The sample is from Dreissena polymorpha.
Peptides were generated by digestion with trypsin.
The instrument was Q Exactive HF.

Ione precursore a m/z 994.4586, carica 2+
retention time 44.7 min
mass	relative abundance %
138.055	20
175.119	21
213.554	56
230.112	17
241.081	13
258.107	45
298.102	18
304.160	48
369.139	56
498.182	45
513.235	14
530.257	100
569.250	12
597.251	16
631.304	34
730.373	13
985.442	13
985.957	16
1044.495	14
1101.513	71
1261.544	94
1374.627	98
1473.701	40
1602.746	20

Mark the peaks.
y1 +R	175.12
y2 +E	304.16
y4 +PE	530.26
y5 +T	631.30
y6 +V	730.37
y9 +GQE	1044.50
y10 +G	1101.51
y11 +C(+57.02)	1261.54
y12 +L	1374.63
y13 +V	1473.70
y14 +E	1602.75
b2 +QE	258.11
y4-17	513.24
b2-17	241.08
b3-17	298.10
b4-17	369.14
b5-17	498.18
b6-17	597.25
a2	230.11
prec-18^2	985.44

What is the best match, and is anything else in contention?
  QEGAEVLC(+57.02)GGQEVTPEER (99%)

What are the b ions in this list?
b2.

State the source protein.
Aldehyde dehydrogenase domain-containing protein (DPMN_107742, A0A9D4QK56), residues 396 to 413.

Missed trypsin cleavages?
Missed cleavages: none.

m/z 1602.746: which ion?
The signal at m/z 1602.746 is annotated y14: the last 14 residues (EVLCGGQEVTPEER), charge 1+.